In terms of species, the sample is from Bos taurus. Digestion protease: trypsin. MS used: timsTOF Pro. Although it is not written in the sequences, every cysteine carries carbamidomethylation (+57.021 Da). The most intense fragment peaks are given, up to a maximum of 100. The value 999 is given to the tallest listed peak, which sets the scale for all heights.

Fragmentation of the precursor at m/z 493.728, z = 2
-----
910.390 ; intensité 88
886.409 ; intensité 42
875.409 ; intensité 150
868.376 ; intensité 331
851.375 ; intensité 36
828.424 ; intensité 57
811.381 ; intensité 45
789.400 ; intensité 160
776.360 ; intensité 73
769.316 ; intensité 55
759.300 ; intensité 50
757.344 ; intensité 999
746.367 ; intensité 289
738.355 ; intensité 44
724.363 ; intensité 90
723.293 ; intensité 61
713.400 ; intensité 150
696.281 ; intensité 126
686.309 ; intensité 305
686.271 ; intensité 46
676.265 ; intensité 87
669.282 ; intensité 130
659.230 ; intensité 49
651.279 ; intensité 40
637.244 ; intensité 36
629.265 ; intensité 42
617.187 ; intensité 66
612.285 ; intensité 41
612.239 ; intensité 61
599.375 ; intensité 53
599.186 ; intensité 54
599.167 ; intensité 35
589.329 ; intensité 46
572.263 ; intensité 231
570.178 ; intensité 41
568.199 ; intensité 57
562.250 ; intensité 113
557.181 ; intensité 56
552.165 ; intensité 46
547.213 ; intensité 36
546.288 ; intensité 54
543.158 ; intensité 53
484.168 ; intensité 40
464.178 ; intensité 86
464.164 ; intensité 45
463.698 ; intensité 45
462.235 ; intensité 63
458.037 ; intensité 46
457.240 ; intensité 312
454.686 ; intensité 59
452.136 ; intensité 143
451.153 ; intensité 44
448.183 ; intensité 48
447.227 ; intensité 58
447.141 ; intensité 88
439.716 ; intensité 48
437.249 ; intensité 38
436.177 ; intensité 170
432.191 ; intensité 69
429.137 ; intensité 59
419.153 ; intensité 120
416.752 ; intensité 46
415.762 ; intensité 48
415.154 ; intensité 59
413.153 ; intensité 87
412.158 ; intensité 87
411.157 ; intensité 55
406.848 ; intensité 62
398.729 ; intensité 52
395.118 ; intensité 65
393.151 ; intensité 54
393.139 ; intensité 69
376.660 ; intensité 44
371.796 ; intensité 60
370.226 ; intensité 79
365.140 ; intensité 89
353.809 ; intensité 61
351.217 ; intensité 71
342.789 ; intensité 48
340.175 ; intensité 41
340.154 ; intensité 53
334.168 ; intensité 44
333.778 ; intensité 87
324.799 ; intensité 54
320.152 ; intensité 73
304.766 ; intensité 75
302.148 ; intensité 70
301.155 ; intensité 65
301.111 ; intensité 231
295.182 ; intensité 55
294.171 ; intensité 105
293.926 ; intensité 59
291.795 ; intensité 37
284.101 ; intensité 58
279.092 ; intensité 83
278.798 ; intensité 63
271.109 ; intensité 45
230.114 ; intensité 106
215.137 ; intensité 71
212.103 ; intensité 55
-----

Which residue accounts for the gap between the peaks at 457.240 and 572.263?
Gap: 115.023 | Match: aspartate (D) | Residue mass: 115.027

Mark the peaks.
y_3+	457.24
y_4+	572.26
y_5+	686.31
y_6+	757.34
b_2+	230.11
b_3+	301.16
y_5-NH3+	669.28
y_7-NH3+	868.38
b_2-H2O+	212.10
b_6-NH3+	676.27
int AND	301.11
int NDY	393.14

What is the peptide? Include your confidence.
1. TQANDYFK, confident, 98%

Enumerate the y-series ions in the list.
y3, y4, y5 and y6.